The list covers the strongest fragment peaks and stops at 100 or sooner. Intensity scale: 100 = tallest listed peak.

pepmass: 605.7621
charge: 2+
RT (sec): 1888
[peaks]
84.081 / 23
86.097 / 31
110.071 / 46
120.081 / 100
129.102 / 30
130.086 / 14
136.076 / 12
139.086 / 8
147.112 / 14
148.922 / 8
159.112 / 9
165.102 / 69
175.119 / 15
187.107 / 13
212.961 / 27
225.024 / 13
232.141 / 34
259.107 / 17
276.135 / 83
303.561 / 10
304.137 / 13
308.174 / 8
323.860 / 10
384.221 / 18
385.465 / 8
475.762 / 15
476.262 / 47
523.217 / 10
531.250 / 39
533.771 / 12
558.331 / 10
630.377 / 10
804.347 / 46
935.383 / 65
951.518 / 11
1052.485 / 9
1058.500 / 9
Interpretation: FQMGTDSPDGR - 99%
Modifications: none
Chemical formula: C49H75N15O19S
Error: +1.0 ppm
Matched intensity: 45%
Species: Bos taurus
Assigned peaks: imm(F) (120.081), y1 (175.119), y2 (232.141), b2-17 (259.107), b2 (276.135), y10-18^2 (523.217), y5 (531.250), y8 (804.347), y9 (935.383)

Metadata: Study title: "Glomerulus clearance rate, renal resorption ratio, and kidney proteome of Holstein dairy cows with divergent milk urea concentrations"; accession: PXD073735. Sample source (organism): Bos taurus. Sample details: strain: German Holstein; material: kidney cortex and medulla; medium: total mixed ration, 15% crude protein. The protease here was trypsin. The spectra were recorded on Q Exactive HF.